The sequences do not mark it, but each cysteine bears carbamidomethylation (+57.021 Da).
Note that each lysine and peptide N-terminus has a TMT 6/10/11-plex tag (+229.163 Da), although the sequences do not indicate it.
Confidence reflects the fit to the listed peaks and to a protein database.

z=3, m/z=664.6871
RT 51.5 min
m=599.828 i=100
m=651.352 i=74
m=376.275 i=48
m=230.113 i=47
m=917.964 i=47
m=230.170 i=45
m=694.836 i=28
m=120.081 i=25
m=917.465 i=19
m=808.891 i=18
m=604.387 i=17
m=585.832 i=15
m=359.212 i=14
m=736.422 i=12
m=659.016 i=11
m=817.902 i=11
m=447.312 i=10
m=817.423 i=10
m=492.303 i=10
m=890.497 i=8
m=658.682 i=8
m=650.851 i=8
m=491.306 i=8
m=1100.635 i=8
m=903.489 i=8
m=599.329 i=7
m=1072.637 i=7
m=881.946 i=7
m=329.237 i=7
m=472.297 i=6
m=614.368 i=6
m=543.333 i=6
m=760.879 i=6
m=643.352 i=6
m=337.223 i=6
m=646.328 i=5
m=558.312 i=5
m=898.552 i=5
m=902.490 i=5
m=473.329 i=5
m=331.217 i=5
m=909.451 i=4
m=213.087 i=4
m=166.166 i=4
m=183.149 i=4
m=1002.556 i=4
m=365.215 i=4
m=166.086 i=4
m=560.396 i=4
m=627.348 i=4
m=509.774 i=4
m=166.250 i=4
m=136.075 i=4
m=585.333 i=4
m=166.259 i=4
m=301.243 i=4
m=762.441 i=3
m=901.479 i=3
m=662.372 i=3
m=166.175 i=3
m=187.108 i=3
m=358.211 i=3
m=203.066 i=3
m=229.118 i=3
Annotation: y1 at 376.275, y2 at 491.306, y3 at 604.387, y12(2+) at 760.879, y13(2+) at 817.423, b1 at 359.212, b2 at 472.297, b3 at 543.333, b4 at 614.368, a1 at 331.217, precursor-H2O(3+) at 658.682, precursor-NH3(3+) at 659.016, imm F at 120.081, tag ion at 230.170
Putative peptide: ELAAFAQFGSDLDK plus a sodium ion in place of a proton (+21.982 Da), site not determined (prob. 0.90)
Source protein: ATP synthase subunit alpha (atpA, A0A6P1ZNI9)
Location: 391-404
Protein's organism: Oceanidesulfovibrio marinus
Measured neutral mass: 1991.039 Da

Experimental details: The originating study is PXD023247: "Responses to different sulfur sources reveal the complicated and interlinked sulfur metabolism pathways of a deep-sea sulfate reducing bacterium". The biological material was derived from Oceanidesulfovibrio marinus. Recorded for this sample: run type: fraction series; strain: CS1; material: cells. Protease: trypsin. Fragment spectra were generated by HCD and measured on Q Exactive Plus.